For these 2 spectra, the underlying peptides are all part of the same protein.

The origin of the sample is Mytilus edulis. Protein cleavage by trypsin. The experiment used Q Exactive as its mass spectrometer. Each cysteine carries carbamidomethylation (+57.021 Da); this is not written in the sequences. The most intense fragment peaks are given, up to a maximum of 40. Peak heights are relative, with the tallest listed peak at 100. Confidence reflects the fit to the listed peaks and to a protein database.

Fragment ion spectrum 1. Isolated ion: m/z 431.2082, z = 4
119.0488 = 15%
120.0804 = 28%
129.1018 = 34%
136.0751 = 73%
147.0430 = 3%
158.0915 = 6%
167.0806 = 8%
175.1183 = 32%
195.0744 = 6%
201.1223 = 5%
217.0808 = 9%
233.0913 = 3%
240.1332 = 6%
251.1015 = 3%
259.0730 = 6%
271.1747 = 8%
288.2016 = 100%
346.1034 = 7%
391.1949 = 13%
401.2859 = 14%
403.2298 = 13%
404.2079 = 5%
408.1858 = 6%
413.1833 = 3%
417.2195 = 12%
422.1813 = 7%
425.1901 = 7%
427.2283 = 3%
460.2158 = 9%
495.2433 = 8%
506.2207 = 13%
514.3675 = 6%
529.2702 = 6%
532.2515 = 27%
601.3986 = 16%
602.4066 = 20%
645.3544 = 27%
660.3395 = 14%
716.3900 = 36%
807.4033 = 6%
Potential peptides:
#1 YDEKEFGHALEDLR (prob. 0.99)
Assignments: 120.0804 imm. F | 136.0751 imm. Y | 158.0915 y(1)-NH3 | 175.1183 y(1) | 251.1015 a(2) | 271.1747 y(2)-NH3 | 288.2016 y(2) | 403.2298 y(3) | 427.2283 y(7) 2+ | 529.2702 y(9) 2+ | 645.3544 y(5) | 716.3900 y(6)

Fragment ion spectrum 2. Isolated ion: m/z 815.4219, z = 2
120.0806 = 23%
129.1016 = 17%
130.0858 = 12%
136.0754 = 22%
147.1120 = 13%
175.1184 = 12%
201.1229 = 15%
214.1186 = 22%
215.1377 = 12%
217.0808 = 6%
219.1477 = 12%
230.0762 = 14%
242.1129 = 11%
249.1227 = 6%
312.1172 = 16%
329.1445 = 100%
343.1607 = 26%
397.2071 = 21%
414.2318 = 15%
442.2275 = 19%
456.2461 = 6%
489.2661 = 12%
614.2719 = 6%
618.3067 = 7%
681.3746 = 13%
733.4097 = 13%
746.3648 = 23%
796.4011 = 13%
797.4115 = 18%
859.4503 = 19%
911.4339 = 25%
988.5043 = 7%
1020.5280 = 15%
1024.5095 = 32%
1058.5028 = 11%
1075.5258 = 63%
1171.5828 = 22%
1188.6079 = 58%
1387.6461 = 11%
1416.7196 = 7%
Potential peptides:
#1 VNDILSEIQENEVK (prob. 0.99)
Assignments: 129.1016 y(1)-H2O | 130.0858 y(1)-NH3 | 147.1120 y(1) | 201.1229 int. LS | 214.1186 b(2) | 217.0808 int. SE | 230.0762 int. ND | 312.1172 b(3)-NH3 | 329.1445 b(3) | 343.1607 int. NDI | 414.2318 a(4) | 442.2275 b(4) | 456.2461 int. NDIL | 489.2661 y(4) | 618.3067 y(5) | 746.3648 y(6) | 859.4503 y(7) | 1058.5028 y(9)-NH3 | 1075.5258 y(9) | 1171.5828 y(10)-NH3 | 1188.6079 y(10) | 1416.7196 y(12)

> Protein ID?
BICD (MEDL_60630, A0A8S3V3Q7).

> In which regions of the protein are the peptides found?
VNDILSEIQENEVK (324-337), YDEKEFGHALEDLR (462-475).

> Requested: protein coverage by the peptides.
In residues: 28 of 801, or 3%.